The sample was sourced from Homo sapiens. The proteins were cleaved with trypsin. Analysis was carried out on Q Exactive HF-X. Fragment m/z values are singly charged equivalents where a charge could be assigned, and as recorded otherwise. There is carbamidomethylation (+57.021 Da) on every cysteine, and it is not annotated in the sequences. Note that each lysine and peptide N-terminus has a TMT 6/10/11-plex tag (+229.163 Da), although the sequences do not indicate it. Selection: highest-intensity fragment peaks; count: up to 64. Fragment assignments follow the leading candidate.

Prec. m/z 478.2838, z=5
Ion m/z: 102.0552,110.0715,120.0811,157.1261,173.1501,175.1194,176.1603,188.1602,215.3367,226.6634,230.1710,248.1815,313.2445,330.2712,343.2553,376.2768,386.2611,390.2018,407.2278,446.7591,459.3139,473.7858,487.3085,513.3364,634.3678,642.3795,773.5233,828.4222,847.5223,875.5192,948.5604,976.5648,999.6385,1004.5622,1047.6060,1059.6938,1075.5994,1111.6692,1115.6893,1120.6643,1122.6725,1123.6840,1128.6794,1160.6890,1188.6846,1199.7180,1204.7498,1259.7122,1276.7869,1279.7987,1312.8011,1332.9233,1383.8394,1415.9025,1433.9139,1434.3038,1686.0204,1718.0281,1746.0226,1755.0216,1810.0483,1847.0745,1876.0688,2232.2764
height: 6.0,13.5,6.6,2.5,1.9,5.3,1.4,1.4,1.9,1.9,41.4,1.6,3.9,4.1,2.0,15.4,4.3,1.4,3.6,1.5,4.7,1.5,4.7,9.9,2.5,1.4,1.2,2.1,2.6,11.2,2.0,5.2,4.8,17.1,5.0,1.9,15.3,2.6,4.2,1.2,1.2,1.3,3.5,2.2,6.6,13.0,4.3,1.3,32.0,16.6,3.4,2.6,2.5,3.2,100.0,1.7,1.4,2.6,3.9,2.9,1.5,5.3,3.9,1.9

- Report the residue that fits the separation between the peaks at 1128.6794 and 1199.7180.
  Measured gap 71.0386 versus residue mass 71.0371: a match to alanine (A).

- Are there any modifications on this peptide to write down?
  No modification to report.

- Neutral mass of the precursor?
  Take the m/z, subtract 1.00728, multiply what remains by 5, and you get 2386.383 Da.

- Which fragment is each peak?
  376.2768 y1 +K | 513.3364 y2 +H | 642.3795 y3 +E | 999.6385 y4 +K | 1128.6794 y5 +E | 1199.7180 y6 +A | 1312.8011 y7 +L | 1383.8394 y8 +A | 390.2018 b1 +C | 875.5192 b3 +QK | 1004.5622 b4 +E | 1075.5994 b5 +A | 1188.6846 b6 +L | 1259.7122 b7 +A | 1746.0226 b9 +EK | 847.5223 a3 | 976.5648 a4 | 1047.6060 a5 | 1160.6890 a6 | 1718.0281 a9 | 102.0552 E immonium | 110.0715 H immonium | 230.1710 whole tag

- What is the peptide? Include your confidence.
  CQKEALAEKEHK
Estimated confidence: 99%

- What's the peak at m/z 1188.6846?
  m/z 1188.6846 corresponds to b6, i.e. the first 6 residues (CQKEAL), charge 1+.

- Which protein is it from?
  Regulation of nuclear pre-mRNA domain-containing protein 1A (RPRD1A, Q96P16), residues 250 to 261.